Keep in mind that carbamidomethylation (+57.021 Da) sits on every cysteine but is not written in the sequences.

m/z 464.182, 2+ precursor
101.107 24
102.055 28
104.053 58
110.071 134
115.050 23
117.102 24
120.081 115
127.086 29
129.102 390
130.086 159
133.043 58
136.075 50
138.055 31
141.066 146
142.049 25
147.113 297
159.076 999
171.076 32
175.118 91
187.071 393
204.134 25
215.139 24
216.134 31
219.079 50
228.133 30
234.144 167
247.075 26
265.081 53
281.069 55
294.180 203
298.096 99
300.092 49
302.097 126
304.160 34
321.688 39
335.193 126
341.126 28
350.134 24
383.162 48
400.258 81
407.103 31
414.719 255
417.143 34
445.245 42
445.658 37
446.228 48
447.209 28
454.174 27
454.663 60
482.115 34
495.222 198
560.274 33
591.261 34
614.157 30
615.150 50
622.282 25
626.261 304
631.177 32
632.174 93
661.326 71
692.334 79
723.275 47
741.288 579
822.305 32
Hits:
* DADMCTSK - 99%
Mods: only the fixed ones; Chemical formula: C34H58N10O16S2; Calculated monoisotopic mass: 926.3474 Da; Intensity explained: 61%; Protein: Ubiquitin carboxyl-terminal hydrolase 53 (USP53, Q70EK8); Location: 140-147
Fragment matches:
147.113	y1
234.144	y2
335.193	y3
495.222	y4
626.261	y5
741.288	y6
187.071	b2
302.097	b3
129.102	y1-H2O
130.086	y1-NH3
216.134	y2-H2O
723.275	y6-H2O
159.076	a2
219.079	DM-CO internal
247.075	DM internal
407.103	DMC internal
101.107	imm(K)
104.053	imm(M)
133.043	imm(C(cam))

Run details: The sample was taken from Homo sapiens. Conditions of this sample: material: primary fallopian tube epithelial cells. The sample was digested using trypsin. The fragmentation method was HCD.